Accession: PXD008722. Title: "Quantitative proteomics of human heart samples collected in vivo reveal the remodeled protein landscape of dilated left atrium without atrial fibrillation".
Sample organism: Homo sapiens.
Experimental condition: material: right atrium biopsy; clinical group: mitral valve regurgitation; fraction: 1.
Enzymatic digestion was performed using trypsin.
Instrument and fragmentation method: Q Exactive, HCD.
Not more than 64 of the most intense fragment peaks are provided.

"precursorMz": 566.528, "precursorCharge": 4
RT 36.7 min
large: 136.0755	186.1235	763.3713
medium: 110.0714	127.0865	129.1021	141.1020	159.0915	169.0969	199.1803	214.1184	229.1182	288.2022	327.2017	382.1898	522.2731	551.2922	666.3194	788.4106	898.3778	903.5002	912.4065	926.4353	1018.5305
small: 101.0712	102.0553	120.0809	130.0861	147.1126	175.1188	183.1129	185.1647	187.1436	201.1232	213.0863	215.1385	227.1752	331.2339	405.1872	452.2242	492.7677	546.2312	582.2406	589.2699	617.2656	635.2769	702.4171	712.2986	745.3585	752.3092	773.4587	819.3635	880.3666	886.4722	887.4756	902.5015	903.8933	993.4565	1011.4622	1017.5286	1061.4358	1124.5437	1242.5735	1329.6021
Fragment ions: {"immonium Q": 101.07, "immonium H": 110.07, "y1-H2O": 129.10, "y1-NH3": 130.09, "immonium Y": 136.08, "y1": 147.11, "immonium W": 159.09, "a2": 186.12, "int II-CO": 199.18, "y2-NH3": 201.12, "int PD": 213.09, "b2": 214.12, "int II": 227.18, "b3": 327.20, "y7 2+": 382.19, "int VN[-17.0265]HA": 405.19, "y4": 452.22, "int PDVN[-17.0265]H": 546.23, "y5": 551.29, "int PDVN[-17.0265]HA": 617.27, "y6": 666.32, "y7-H2O": 745.36, "y7": 763.37, "y15 2+": 819.36, "y16-NH3 2+": 903.89, "y16 2+": 912.41, "y8": 926.44, "y11": 1242.57, "y12": 1329.60}
Putative peptide: NVIIWGNHSSTQYPDVN[-17.0265]HAK
ID confidence: 55%
Precursor neutral mass: 2262.083 Da